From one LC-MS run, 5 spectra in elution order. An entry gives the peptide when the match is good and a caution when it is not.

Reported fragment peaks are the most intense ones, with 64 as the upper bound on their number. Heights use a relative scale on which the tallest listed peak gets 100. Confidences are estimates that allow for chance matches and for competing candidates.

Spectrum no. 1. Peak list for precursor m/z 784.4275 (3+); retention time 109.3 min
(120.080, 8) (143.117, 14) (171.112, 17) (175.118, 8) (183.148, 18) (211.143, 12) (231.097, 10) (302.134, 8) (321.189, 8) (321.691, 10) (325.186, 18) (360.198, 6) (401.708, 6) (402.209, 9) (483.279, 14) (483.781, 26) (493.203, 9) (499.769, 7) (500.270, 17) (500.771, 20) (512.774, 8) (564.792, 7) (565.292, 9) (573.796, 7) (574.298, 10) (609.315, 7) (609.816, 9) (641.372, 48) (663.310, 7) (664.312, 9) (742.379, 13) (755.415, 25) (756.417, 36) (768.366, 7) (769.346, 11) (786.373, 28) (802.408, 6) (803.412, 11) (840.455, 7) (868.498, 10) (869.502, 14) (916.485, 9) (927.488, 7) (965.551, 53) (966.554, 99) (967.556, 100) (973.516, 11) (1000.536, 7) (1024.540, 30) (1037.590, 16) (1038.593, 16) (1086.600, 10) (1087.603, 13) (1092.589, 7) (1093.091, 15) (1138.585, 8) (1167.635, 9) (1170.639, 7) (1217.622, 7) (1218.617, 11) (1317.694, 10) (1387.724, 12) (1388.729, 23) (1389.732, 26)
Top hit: VAPEEHPVLLTEAPLNPK[+56.0262]ANR
Posterior probability: 40%
Also possible: nothing close
Fragment annotation:
(120.080, 8)[?] (143.117, 14)[a(2)] (171.112, 17)[b(2)] (175.118, 8)[y(1)] (183.148, 18)[?] (211.143, 12)[?] (231.097, 10)[?] (302.134, 8)[internal TEA] (321.189, 8)[y(5) 2+] (321.691, 10)[?] (325.186, 18)[internal PLN] (360.198, 6)[y(3)] (401.708, 6)[?] (402.209, 9)[?] (483.279, 14)[y(8) 2+] (483.781, 26)[?] (493.203, 9)[internal PEEH] (499.769, 7)[?] (500.270, 17)[?] (500.771, 20)[?] (512.774, 8)[?] (564.792, 7)[?] (565.292, 9)[?] (573.796, 7)[?] (574.298, 10)[?] (609.315, 7)[?] (609.816, 9)[?] (641.372, 48)[y(5)] (663.310, 7)[b(6)] (664.312, 9)[?] (742.379, 13)[?] (755.415, 25)[y(6)] (756.417, 36)[?] (768.366, 7)[?] (769.346, 11)[?] (786.373, 28)[?] (802.408, 6)[?] (803.412, 11)[?] (840.455, 7)[?] (868.498, 10)[y(7)] (869.502, 14)[?] (916.485, 9)[?] (927.488, 7)[?] (965.551, 53)[y(8)] (966.554, 99)[?] (967.556, 100)[?] (973.516, 11)[?] (1000.536, 7)[?] (1024.540, 30)[?] (1037.590, 16)[?] (1038.593, 16)[?] (1086.600, 10)[?] (1087.603, 13)[?] (1092.589, 7)[?] (1093.091, 15)[?] (1138.585, 8)[?] (1167.635, 9)[?] (1170.639, 7)[?] (1217.622, 7)[?] (1218.617, 11)[?] (1317.694, 10)[?] (1387.724, 12)[?] (1388.729, 23)[?] (1389.732, 26)[?]

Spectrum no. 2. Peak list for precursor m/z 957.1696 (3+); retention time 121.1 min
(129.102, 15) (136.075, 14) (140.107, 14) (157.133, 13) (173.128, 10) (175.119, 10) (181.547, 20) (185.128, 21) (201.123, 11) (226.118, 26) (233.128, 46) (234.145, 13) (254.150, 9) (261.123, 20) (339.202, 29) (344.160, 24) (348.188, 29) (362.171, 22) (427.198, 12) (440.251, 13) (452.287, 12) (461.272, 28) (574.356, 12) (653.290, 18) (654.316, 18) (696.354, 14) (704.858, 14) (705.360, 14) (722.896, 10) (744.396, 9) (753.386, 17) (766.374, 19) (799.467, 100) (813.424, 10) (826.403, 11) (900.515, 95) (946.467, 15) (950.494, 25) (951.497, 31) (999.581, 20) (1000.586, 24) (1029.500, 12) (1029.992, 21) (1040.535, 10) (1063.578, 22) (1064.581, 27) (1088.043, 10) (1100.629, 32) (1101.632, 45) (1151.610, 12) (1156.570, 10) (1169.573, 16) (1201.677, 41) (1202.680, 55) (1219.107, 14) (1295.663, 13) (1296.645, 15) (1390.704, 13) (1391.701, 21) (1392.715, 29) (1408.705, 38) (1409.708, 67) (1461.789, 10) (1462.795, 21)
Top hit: IAESNHIK[+57.0215]LSGSNPYTTVTPQIINSK
Posterior probability: 50%
Also possible: IAESNH[+57.0215]IKLSGSNPYTTVTPQIINSK 15%
Too few site-determining ions to place the modification firmly.
Fragment annotation (first sequence):
(129.102, 15)[y(1)-H2O] (136.075, 14)[immonium Y] (140.107, 14)[?] (157.133, 13)[a(2)] (173.128, 10)[internal LS-CO] (175.119, 10)[?] (181.547, 20)[?] (185.128, 21)[b(2)] (201.123, 11)[internal LS] (226.118, 26)[internal PQ] (233.128, 46)[internal PY-CO] (234.145, 13)[y(2)] (254.150, 9)[?] (261.123, 20)[internal PY] (339.202, 29)[internal PQI] (344.160, 24)[internal PYT-H2O] (348.188, 29)[y(3)] (362.171, 22)[internal PYT] (427.198, 12)[?] (440.251, 13)[internal TPQI] (452.287, 12)[internal PQII] (461.272, 28)[y(4)] (574.356, 12)[y(5)] (653.290, 18)[?] (654.316, 18)[?] (696.354, 14)[b(13)-NH3 2+] (704.858, 14)[b(13) 2+] (705.360, 14)[b(13) 2+ iso1] (722.896, 10)[?] (744.396, 9)[?] (753.386, 17)[b(14) 2+] (766.374, 19)[?] (799.467, 100)[y(7)] (813.424, 10)[?] (826.403, 11)[b(15)-NH3 2+] (900.515, 95)[y(8)] (946.467, 15)[?] (950.494, 25)[b(8)] (951.497, 31)[precursor-NH3 3+] (999.581, 20)[y(9)] (1000.586, 24)[y(9) iso1] (1029.500, 12)[?] (1029.992, 21)[?] (1040.535, 10)[?] (1063.578, 22)[b(9)] (1064.581, 27)[b(9) iso1] (1088.043, 10)[?] (1100.629, 32)[y(10)] (1101.632, 45)[y(10) iso1] (1151.610, 12)[?] (1156.570, 10)[?] (1169.573, 16)[?] (1201.677, 41)[y(11)] (1202.680, 55)[y(11) iso1] (1219.107, 14)[?] (1295.663, 13)[?] (1296.645, 15)[?] (1390.704, 13)[b(13)-H2O] (1391.701, 21)[b(13)-NH3] (1392.715, 29)[b(13)-NH3 iso1] (1408.705, 38)[b(13)] (1409.708, 67)[?] (1461.789, 10)[y(13)] (1462.795, 21)[?]

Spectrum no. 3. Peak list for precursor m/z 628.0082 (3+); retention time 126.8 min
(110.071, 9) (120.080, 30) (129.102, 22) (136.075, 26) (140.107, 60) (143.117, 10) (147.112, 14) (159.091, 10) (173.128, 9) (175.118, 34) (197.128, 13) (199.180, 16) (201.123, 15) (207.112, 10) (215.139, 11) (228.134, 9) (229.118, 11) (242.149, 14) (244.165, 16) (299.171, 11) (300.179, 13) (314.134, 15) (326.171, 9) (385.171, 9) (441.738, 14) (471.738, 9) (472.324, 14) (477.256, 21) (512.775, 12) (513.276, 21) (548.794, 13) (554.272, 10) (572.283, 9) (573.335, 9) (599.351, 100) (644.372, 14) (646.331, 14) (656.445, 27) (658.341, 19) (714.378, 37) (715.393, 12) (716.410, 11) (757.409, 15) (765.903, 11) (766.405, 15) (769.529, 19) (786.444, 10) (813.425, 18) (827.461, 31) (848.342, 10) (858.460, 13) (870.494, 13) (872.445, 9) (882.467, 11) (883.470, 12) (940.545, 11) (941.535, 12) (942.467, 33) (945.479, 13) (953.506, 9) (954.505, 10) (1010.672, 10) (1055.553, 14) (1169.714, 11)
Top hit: GHYTIGK[+56.0262]EIIDPVLDR
Posterior probability: 40%
Also possible: nothing close
Fragment annotation:
(110.071, 9)[immonium H] (120.080, 30)[?] (129.102, 22)[?] (136.075, 26)[immonium Y] (140.107, 60)[?] (143.117, 10)[?] (147.112, 14)[?] (159.091, 10)[?] (173.128, 9)[?] (175.118, 34)[y(1)] (197.128, 13)[?] (199.180, 16)[?] (201.123, 15)[?] (207.112, 10)[?] (215.139, 11)[?] (228.134, 9)[?] (229.118, 11)[?] (242.149, 14)[?] (244.165, 16)[?] (299.171, 11)[?] (300.179, 13)[y(5) 2+] (314.134, 15)[?] (326.171, 9)[internal IDP] (385.171, 9)[?] (441.738, 14)[?] (471.738, 9)[b(8) 2+] (472.324, 14)[?] (477.256, 21)[?] (512.775, 12)[?] (513.276, 21)[?] (548.794, 13)[?] (554.272, 10)[b(5)-H2O] (572.283, 9)[b(5)] (573.335, 9)[?] (599.351, 100)[y(5)] (644.372, 14)[?] (646.331, 14)[?] (656.445, 27)[?] (658.341, 19)[?] (714.378, 37)[y(6)] (715.393, 12)[?] (716.410, 11)[?] (757.409, 15)[?] (765.903, 11)[?] (766.405, 15)[?] (769.529, 19)[?] (786.444, 10)[?] (813.425, 18)[b(7)] (827.461, 31)[y(7)] (848.342, 10)[?] (858.460, 13)[?] (870.494, 13)[?] (872.445, 9)[?] (882.467, 11)[?] (883.470, 12)[?] (940.545, 11)[y(8)] (941.535, 12)[?] (942.467, 33)[b(8)] (945.479, 13)[?] (953.506, 9)[?] (954.505, 10)[?] (1010.672, 10)[?] (1055.553, 14)[b(9)] (1169.714, 11)[?]

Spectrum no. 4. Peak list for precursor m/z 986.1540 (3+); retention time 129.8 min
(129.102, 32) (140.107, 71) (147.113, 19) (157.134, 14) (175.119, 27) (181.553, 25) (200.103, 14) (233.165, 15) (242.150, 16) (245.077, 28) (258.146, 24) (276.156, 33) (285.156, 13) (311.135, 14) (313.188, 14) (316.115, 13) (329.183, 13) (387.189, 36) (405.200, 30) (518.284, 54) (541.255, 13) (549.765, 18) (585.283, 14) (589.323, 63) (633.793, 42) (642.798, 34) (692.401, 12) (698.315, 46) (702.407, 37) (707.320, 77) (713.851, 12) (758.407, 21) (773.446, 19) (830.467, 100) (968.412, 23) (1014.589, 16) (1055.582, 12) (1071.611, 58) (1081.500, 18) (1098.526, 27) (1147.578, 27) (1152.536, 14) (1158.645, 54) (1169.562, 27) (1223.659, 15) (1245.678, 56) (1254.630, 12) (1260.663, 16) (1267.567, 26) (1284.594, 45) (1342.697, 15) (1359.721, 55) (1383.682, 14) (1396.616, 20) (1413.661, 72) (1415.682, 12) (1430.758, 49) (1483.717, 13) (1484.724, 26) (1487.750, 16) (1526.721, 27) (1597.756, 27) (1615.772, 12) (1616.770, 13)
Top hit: QAQQERDELADEIANSSGK[+56.0262]GALALEEK
Posterior probability: 90%
Also possible: nothing close
Chemical formula: C122H202N36O49 | Error: -0.7 ppm | Share of listed intensity explained: 74% | Bonds covered: 19 of 26 | Source protein: Myosin-9 (MYH9, P35579) | Position in protein: 1698-1724
Fragment annotation:
(129.102, 32)[y(1)-H2O] (140.107, 71)[?] (147.113, 19)[y(1)] (157.134, 14)[?] (175.119, 27)[?] (181.553, 25)[?] (200.103, 14)[b(2)] (233.165, 15)[?] (242.150, 16)[internal GK[+56.0262]] (245.077, 28)[internal DE] (258.146, 24)[y(2)-H2O] (276.156, 33)[y(2)] (285.156, 13)[?] (311.135, 14)[b(3)-NH3] (313.188, 14)[internal K[+56.0262]GA] (316.115, 13)[internal ADE] (329.183, 13)[internal SGK[+56.0262]] (387.189, 36)[y(3)-H2O] (405.200, 30)[y(3)] (518.284, 54)[y(4)] (541.255, 13)[b(9)-NH3 2+] (549.765, 18)[b(9) 2+] (585.283, 14)[b(10) 2+] (589.323, 63)[y(5)] (633.793, 42)[b(11)-H2O 2+] (642.798, 34)[b(11) 2+] (692.401, 12)[?] (698.315, 46)[b(12)-H2O 2+] (702.407, 37)[y(6)] (707.320, 77)[b(12) 2+] (713.851, 12)[?] (758.407, 21)[?] (773.446, 19)[y(7)] (830.467, 100)[y(8)] (968.412, 23)[b(8)-NH3] (1014.589, 16)[y(9)] (1055.582, 12)[?] (1071.611, 58)[y(10)] (1081.500, 18)[b(9)-NH3] (1098.526, 27)[b(9)] (1147.578, 27)[?] (1152.536, 14)[b(10)-NH3] (1158.645, 54)[y(11)] (1169.562, 27)[b(10)] (1223.659, 15)[?] (1245.678, 56)[y(12)] (1254.630, 12)[?] (1260.663, 16)[?] (1267.567, 26)[b(11)-NH3] (1284.594, 45)[b(11)] (1342.697, 15)[y(13)-NH3] (1359.721, 55)[y(13)] (1383.682, 14)[?] (1396.616, 20)[b(12)-NH3] (1413.661, 72)[?] (1415.682, 12)[?] (1430.758, 49)[y(14)] (1483.717, 13)[?] (1484.724, 26)[?] (1487.750, 16)[?] (1526.721, 27)[b(13)] (1597.756, 27)[b(14)] (1615.772, 12)[?] (1616.770, 13)[?]

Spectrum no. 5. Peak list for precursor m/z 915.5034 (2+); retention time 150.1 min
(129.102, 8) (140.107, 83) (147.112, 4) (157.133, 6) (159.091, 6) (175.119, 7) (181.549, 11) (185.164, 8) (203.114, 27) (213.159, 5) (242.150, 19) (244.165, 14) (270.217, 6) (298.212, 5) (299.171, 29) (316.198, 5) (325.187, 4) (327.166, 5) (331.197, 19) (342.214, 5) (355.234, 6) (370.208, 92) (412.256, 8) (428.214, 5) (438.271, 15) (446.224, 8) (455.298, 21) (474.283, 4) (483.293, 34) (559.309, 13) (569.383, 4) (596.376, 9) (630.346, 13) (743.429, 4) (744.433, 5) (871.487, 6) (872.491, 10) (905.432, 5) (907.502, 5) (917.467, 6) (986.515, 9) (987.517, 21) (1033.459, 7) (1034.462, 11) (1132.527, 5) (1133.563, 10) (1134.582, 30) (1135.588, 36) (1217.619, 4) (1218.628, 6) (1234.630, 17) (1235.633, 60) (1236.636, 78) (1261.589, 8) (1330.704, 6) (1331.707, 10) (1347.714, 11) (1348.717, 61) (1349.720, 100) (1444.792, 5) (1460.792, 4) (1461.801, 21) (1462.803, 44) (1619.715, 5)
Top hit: AGGK[+56.0262]ILTFDQLALDSPK
Posterior probability: 90%
Also possible: nothing close
Chemical formula: C83H136N20O26 | Error: -0.7 ppm | Share of listed intensity explained: 31% | Bonds covered: 12 of 16 | Source protein: Large ribosomal subunit protein eL18 (RPL18, Q07020) | Position in protein: 116-132
Fragment annotation:
(129.102, 8)[y(1)-H2O] (140.107, 83)[?] (147.112, 4)[y(1)] (157.133, 6)[?] (159.091, 6)[?] (175.119, 7)[?] (181.549, 11)[?] (185.164, 8)[?] (203.114, 27)[?] (213.159, 5)[?] (242.150, 19)[?] (244.165, 14)[y(2)] (270.217, 6)[?] (298.212, 5)[internal LAL] (299.171, 29)[internal GGK[+56.0262]] (316.198, 5)[?] (325.187, 4)[?] (327.166, 5)[?] (331.197, 19)[y(3)] (342.214, 5)[a(4)] (355.234, 6)[internal GK[+56.0262]I] (370.208, 92)[b(4)] (412.256, 8)[internal GGK[+56.0262]I] (428.214, 5)[y(4)-H2O] (438.271, 15)[?] (446.224, 8)[y(4)] (455.298, 21)[a(5)] (474.283, 4)[?] (483.293, 34)[b(5)] (559.309, 13)[y(5)] (569.383, 4)[?] (596.376, 9)[b(6)] (630.346, 13)[y(6)] (743.429, 4)[y(7)] (744.433, 5)[?] (871.487, 6)[y(8)] (872.491, 10)[?] (905.432, 5)[?] (907.502, 5)[?] (917.467, 6)[?] (986.515, 9)[y(9)] (987.517, 21)[?] (1033.459, 7)[?] (1034.462, 11)[?] (1132.527, 5)[?] (1133.563, 10)[?] (1134.582, 30)[?] (1135.588, 36)[?] (1217.619, 4)[?] (1218.628, 6)[?] (1234.630, 17)[y(11)] (1235.633, 60)[?] (1236.636, 78)[?] (1261.589, 8)[?] (1330.704, 6)[?] (1331.707, 10)[?] (1347.714, 11)[y(12)] (1348.717, 61)[?] (1349.720, 100)[?] (1444.792, 5)[?] (1460.792, 4)[y(13)] (1461.801, 21)[?] (1462.803, 44)[?] (1619.715, 5)[?]

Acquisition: Organisms in this study: Escherichia coli and Homo sapiens. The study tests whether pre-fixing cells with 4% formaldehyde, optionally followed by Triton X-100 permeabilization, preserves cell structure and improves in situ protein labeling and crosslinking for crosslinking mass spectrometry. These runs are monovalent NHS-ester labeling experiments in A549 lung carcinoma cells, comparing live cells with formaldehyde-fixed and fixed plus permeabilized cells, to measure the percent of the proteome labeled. Live, formaldehyde-fixed or fixed+permeabilized A549 cells labeled with 1 mM NHS ester for 30 min, Tris-quenched, formaldehyde reversed by boiling, SP3 cleanup, trypsin digest, C18 ZipTip; nanoLC C18 50 cm, Orbitrap Eclipse DDA stepped HCD. Conditions of this sample: strain: A549; material: cells; treatment: 4% formaldehyde fixation; dose: 1 mM labeling reagent; time: 30 min labeling; medium: Ham's F-12K with 10% FBS. Proteins were cut into peptides with trypsin. Mass spectrometer: Orbitrap Eclipse. Fragmentation method: HCD.